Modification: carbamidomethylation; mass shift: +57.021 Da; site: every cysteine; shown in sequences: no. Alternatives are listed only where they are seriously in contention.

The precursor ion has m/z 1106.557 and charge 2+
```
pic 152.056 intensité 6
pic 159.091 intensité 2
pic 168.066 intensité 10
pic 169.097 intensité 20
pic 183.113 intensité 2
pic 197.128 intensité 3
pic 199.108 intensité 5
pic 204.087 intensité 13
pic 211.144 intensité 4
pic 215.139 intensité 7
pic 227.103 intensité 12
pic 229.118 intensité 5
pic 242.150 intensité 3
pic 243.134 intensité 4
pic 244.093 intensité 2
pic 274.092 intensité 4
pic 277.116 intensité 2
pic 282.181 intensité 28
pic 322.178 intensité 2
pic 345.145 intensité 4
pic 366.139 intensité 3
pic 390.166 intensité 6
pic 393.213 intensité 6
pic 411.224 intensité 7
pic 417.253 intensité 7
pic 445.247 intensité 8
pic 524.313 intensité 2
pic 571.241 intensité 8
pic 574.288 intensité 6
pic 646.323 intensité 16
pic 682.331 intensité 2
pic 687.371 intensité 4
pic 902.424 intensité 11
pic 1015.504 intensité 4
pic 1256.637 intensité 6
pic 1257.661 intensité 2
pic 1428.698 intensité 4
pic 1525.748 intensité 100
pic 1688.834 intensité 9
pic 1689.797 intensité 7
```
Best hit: EIPALYPGDQLLGYCSLFR
Estimated confidence: high, 99%
PTMs: only the fixed ones | Elemental formula: C102H154N24O29S | Explained intensity: 63% | Backbone bonds with an ion: 9 of 18 | Protein match: von Willebrand factor A domain-containing protein 5B2 (Vwa5b2, Q3UR50) | Position in protein: 545-563 | Protein's organism: Mus musculus | Observed mass: 2211.099 Da | Stretches of unproven order: E1-I2, P3-A4, G8-D9, Q10-L11, G13-Y14, C15-R19
Fragment matches: 682.331 (y5), 902.424 (y7), 1015.504 (y8), 1256.637 (y10), 1428.698 (y12), 1525.748 (y13), 243.134 (b2), 411.224 (b4), 524.313 (b5), 687.371 (b6), 322.178 (b3-H2O), 393.213 (b4-H2O), 215.139 (a2), 169.097 (int PA), 211.144 (int IP), 242.150 (int QL), 244.093 (int DQ), 282.181 (int IPA), 445.247 (int PALY)

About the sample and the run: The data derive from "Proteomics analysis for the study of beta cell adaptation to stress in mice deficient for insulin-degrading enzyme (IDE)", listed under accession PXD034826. The biological material was derived from Mus musculus. Recorded for this sample: strain: NOD; material: pancreatic islets. Digest: trypsin. Measured on timsTOF. Processing: isotope clusters collapsed and converted to charge 1; other peaks left as measured.